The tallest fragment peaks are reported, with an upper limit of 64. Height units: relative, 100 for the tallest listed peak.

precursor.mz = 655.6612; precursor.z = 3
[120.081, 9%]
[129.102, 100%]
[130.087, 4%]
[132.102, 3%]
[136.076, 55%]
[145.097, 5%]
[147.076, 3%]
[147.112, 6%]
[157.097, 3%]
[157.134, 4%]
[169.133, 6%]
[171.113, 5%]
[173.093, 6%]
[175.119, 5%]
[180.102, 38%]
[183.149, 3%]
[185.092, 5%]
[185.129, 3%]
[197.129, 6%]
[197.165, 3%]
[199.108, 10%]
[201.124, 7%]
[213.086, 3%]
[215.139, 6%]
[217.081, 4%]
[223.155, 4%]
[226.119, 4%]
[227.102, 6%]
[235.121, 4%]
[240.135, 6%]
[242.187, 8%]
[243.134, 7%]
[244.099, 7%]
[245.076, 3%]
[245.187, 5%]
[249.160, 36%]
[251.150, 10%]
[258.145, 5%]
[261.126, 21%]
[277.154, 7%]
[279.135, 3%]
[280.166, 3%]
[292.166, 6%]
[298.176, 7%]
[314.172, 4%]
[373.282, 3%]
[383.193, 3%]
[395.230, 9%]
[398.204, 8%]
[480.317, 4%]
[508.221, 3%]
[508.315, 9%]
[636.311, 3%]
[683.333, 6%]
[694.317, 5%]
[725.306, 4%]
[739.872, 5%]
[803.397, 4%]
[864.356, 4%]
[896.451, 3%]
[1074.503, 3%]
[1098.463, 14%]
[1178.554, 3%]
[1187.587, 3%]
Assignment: LM(ox)VPPSLIPHSDEEEQK 0.90
PTMs: oxidation on M2
Calculated monoisotopic mass: 1963.9561 Da
Share of listed intensity explained: 30%
Backbone bonds with an ion: 5 of 16
Observed mass: 1963.962 Da
Peak labels:
[120.081, 9%] "?"
[129.102, 100%] "y1-H2O"
[130.087, 4%] "y1-NH3"
[132.102, 3%] "?"
[136.076, 55%] "?"
[145.097, 5%] "?"
[147.076, 3%] "?"
[147.112, 6%] "y1"
[157.097, 3%] "?"
[157.134, 4%] "?"
[169.133, 6%] "?"
[171.113, 5%] "?"
[173.093, 6%] "?"
[175.119, 5%] "?"
[180.102, 38%] "?"
[183.149, 3%] "?"
[185.092, 5%] "?"
[185.129, 3%] "?"
[197.129, 6%] "b2-CH4SO"
[197.165, 3%] "?"
[199.108, 10%] "?"
[201.124, 7%] "?"
[213.086, 3%] "?"
[215.139, 6%] "?"
[217.081, 4%] "?"
[223.155, 4%] "?"
[226.119, 4%] "?"
[227.102, 6%] "?"
[235.121, 4%] "?"
[240.135, 6%] "?"
[242.187, 8%] "?"
[243.134, 7%] "?"
[244.099, 7%] "?"
[245.076, 3%] "?"
[245.187, 5%] "?"
[249.160, 36%] "?"
[251.150, 10%] "?"
[258.145, 5%] "y2-NH3"
[261.126, 21%] "b2"
[277.154, 7%] "?"
[279.135, 3%] "?"
[280.166, 3%] "?"
[292.166, 6%] "?"
[298.176, 7%] "?"
[314.172, 4%] "?"
[373.282, 3%] "?"
[383.193, 3%] "?"
[395.230, 9%] "?"
[398.204, 8%] "?"
[480.317, 4%] "?"
[508.221, 3%] "?"
[508.315, 9%] "?"
[636.311, 3%] "?"
[683.333, 6%] "?"
[694.317, 5%] "?"
[725.306, 4%] "?"
[739.872, 5%] "?"
[803.397, 4%] "y14(2+)"
[864.356, 4%] "y7"
[896.451, 3%] "?"
[1074.503, 3%] "?"
[1098.463, 14%] "y9"
[1178.554, 3%] "?"
[1187.587, 3%] "?"

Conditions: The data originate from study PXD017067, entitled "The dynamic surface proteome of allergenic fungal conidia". Sample details: organism: Alternaria alternata; material: resting conidia. Digestion enzyme: trypsin. Tandem mass spectra were obtained on Q Exactive.